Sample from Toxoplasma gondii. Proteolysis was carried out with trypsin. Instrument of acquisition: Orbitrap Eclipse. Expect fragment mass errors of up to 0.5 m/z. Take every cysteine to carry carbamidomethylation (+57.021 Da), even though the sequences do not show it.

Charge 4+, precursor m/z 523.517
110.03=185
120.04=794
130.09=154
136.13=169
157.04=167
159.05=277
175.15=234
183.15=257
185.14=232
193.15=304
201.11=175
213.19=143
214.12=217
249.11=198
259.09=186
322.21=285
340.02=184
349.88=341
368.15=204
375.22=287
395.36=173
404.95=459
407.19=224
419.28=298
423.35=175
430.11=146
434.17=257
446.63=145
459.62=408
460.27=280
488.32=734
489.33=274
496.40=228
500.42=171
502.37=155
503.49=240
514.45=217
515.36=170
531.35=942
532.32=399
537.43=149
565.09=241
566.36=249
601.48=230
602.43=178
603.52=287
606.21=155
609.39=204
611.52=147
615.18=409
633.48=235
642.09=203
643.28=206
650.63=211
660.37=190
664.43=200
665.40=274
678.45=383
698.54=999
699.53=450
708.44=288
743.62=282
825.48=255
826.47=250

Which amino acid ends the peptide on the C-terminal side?
Arginine (R)

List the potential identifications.
TM[Oxidation]EEVWAHAGHQPLLISR (0.99)

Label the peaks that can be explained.
110.03 (imm(H)); 159.05 (imm(W)); 175.15 (y1+); 249.11 (b2+); 375.22 (y3+); 488.32 (y4+); 489.33 (y4+ isotope); 601.48 (y5+); 606.21 (b5+); 615.18 (y11++ or y16+++); 633.48 (b11++); 650.63 (y12++); 698.54 (y6+); 699.53 (y6+ isotope); 743.62 (y13++)

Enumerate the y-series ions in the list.
y1, y3, y4, y5, y6, y12 and y13.

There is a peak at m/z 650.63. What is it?
Ion y12++ is the peak at m/z 650.63: the last 12 residues (AHAGHQPLLISR), charge 2+.

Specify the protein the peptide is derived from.
Dipeptidyl peptidase 1 (CPC2, A0A125YLA1), residues 300 to 317.

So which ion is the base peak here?
At m/z 698.54 the ion is y6+, which denotes the last 6 residues (PLLISR), charge 1+.